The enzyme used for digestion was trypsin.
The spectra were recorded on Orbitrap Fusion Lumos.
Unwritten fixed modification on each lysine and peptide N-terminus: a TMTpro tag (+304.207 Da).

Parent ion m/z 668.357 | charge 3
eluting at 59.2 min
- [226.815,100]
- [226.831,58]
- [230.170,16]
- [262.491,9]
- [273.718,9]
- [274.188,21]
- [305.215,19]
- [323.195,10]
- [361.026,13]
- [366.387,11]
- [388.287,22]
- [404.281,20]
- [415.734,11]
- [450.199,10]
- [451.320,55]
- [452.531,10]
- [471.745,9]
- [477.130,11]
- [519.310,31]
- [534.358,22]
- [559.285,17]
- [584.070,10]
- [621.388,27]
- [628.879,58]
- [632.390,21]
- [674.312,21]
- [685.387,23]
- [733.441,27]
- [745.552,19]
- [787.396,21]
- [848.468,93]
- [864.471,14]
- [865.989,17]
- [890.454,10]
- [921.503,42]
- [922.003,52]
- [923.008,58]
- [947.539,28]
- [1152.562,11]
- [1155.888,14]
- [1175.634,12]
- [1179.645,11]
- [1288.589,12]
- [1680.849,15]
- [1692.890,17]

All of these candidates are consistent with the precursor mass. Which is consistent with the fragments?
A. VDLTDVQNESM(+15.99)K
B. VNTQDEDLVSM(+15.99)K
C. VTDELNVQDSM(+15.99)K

Answer: A, VDLTDVQNESM(+15.99)K.

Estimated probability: 99%
Fragment ions: 451.32 y1, 685.39 y3, 404.28 b1, 519.31 b2, 632.39 b3, 733.44 b4, 848.47 b5, 947.54 b6, 534.36 y2-CH4SO, 621.39 y3-CH4SO, 864.47 y5-CH4SO, 305.22 tag ion